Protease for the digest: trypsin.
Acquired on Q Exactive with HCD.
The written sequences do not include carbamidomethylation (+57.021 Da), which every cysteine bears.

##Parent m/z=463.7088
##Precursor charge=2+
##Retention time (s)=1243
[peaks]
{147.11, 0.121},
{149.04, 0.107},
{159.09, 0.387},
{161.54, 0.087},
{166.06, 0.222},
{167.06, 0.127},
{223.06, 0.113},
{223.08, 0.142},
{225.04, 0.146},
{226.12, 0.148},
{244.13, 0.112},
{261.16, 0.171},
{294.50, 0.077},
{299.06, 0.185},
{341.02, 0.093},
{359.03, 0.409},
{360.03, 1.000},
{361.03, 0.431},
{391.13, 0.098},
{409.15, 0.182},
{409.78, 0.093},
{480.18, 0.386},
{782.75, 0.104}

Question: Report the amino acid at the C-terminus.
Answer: Residue: lysine (K).

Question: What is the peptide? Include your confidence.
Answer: [Formyl]-HGEGAWNK
Assignment confidence: 0.90
Alternatives: none found

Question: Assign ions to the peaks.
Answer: y1 (147.11), imm W (159.09), b1 (166.06), b2 (223.08), y2-NH3 (244.13), y2 (261.16), b4-H2O (391.13), b4 (409.15), b5 (480.18)

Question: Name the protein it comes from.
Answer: Bisphosphoglycerate mutase (BPGM, P07738), residues 11 to 18.

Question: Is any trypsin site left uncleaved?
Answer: The peptide contains none.

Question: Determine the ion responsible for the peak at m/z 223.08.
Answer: Identity of m/z 223.08: b2 - the first 2 residues (HG), charge 1+.

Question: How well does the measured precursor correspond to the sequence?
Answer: The theoretical m/z is 463.7094, which gives an error of -1.3 ppm.